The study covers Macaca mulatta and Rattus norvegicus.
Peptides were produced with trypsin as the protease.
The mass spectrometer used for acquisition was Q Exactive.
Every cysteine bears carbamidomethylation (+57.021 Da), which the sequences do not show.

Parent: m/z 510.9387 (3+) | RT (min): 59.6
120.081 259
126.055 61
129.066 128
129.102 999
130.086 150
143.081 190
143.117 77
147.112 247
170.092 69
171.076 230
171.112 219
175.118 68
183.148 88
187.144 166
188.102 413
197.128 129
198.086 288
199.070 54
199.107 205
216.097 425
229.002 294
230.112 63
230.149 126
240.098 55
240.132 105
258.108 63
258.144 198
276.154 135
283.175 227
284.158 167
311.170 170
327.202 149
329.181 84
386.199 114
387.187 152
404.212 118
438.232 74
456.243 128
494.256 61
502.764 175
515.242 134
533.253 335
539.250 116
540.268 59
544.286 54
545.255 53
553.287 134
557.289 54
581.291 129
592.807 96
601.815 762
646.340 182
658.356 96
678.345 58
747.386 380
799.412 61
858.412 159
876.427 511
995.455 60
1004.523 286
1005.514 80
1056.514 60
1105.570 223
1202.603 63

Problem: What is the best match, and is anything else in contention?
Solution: NTLPTKETIEQEK (prob. 0.99)

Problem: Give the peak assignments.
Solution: y1 (147.112), y2 (276.154), y3 (404.212), y4 (533.253), y5 (646.340), y6 (747.386), y7 (876.427), y8 (1004.523), y8++ (502.764), y9 (1105.570), y9++ (553.287), y10++ (601.815), y11++ (658.356), b2 (216.097), b3 (329.181), y1-H2O (129.102), y1-NH3 (130.086), y2-H2O (258.144), y3-H2O (386.199), y3-NH3 (387.187), y4-H2O (515.242), y7-H2O (858.412), y8-NH3++ (494.256), y9-H2O++ (544.286), y10-H2O++ (592.807), b2-H2O (198.086), b2-NH3 (199.070), b3-H2O (311.170), a2 (188.102), internal PT-CO (171.112), internal PT (199.107), internal EQ-CO (230.112), internal TK (230.149), internal EQ-H2O (240.098), internal EQ (258.108), internal PTK (327.202), internal PTKE (456.243), internal PTKET (557.289)

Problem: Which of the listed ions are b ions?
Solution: b2 and b3.

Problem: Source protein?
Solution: Thymosin beta-10 (Tmsb10, P63312, Rattus norvegicus), residues 27 to 39; the same sequence is also encoded elsewhere (other genes: 2).